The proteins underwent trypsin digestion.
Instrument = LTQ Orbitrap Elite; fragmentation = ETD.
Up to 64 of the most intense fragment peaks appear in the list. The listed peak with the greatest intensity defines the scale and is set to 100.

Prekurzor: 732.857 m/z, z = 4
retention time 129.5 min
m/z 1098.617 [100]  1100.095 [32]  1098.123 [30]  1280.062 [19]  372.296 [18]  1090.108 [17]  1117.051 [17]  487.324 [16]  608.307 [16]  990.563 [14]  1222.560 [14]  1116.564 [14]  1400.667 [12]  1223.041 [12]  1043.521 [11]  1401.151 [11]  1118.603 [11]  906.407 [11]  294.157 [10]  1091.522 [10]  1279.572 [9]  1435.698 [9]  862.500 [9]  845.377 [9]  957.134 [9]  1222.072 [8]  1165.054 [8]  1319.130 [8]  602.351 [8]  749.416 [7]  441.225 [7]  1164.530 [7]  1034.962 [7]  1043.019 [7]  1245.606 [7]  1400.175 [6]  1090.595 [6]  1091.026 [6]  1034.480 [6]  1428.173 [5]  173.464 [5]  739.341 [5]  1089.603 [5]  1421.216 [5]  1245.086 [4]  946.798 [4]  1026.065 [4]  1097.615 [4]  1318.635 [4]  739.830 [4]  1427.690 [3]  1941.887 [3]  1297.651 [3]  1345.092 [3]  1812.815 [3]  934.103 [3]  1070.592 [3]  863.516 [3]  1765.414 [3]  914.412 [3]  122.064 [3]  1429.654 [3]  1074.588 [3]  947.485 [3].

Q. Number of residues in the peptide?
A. A total of 23 residues.

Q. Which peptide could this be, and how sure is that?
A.
1. LIKDDFLQQNGYTPYDRFC(cam)PFYK	confident, 99%

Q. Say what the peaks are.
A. 372.296 c3, 487.324 c4, 990.563 c8, 1116.564 c18^2+, 1400.667 c22^2+ M+1, 1043.521 c17^2+ M+1, 1118.603 c9, 906.407 z14^2+, 294.157 z2, 1279.572 z9, 862.500 c7, 845.377 z6, 1222.072 z19^2+, 1319.130 c21^2+ M+1, 602.351 c5, 749.416 c6, 441.225 z3, 1164.530 z18^2+, 1043.019 c17^2+, 1400.175 c22^2+, 1034.480 z16^2+, 739.341 z11^2+, 1245.086 c20^2+, 1318.635 c21^2+, 1812.815 z14+H

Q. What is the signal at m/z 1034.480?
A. Peak m/z 1034.480 -> z16^2+: the last 16 residues (QQNGYTPYDRFCPFYK), charge 2+.

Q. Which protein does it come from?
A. V-type proton ATPase catalytic subunit A (Atp6v1a, P50516), residues 514 to 536.